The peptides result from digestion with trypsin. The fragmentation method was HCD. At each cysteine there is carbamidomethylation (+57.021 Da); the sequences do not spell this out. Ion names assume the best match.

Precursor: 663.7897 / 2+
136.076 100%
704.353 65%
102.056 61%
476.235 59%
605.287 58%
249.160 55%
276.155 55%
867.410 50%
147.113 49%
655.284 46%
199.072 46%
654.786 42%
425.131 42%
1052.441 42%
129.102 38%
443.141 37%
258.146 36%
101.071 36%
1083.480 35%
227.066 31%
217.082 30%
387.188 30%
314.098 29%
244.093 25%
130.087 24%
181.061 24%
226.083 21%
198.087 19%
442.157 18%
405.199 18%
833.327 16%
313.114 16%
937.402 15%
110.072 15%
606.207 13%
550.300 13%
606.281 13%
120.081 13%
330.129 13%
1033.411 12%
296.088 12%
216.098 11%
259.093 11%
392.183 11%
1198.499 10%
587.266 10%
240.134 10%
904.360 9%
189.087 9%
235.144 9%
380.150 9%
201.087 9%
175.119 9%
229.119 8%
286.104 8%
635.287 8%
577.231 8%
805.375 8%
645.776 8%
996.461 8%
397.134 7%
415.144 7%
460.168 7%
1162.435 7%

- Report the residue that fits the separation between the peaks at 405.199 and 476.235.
  The peaks are 71.036 apart, matching alanine (A) with residue mass 71.037.

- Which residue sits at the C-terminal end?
  It is lysine (K).

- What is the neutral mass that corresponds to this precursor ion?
  The neutral mass is 1325.565 Da, from (m/z − 1.00728) × 2.

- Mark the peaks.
  101.071 is a1, 102.056 is imm E, 129.102 is y1-18, 130.087 is y1-17, 136.076 is imm Y, 147.113 is y1, 189.087 is SE-28 internal, 199.072 is SE-18 internal, 201.087 is EA internal, 216.098 is a2, 217.082 is SE internal, 226.083 is b2-18, 227.066 is b2-17, 229.119 is VE internal, 244.093 is b2, 258.146 is y2-18, 259.093 is EE internal, 276.155 is y2, 313.114 is b3-18, 314.098 is b3-17, 330.129 is EAE internal, 387.188 is y3-18, 392.183 is EYV internal, 405.199 is y3, 442.157 is b4-18, 443.141 is b4-17, 460.168 is b4, 476.235 is y4, 587.266 is y5-18, 606.207 is b5-17, 654.786 is p-18^2, 655.284 is p-18^2 M+1, 704.353 is y6, 833.327 is b7-18, 867.410 is y7, 904.360 is b8-18, 996.461 is y8, 1033.411 is b9-18, 1083.480 is y9

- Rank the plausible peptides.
  QDSEYVEAEEK
Confidence: 99%

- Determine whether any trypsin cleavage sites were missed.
  None.

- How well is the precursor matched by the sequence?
  Since the calculated m/z is 663.7884, the error works out to +1.9 ppm.

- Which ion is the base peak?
  The peak at m/z 136.076 is assigned to imm Y, which represents the immonium ion of tyrosine.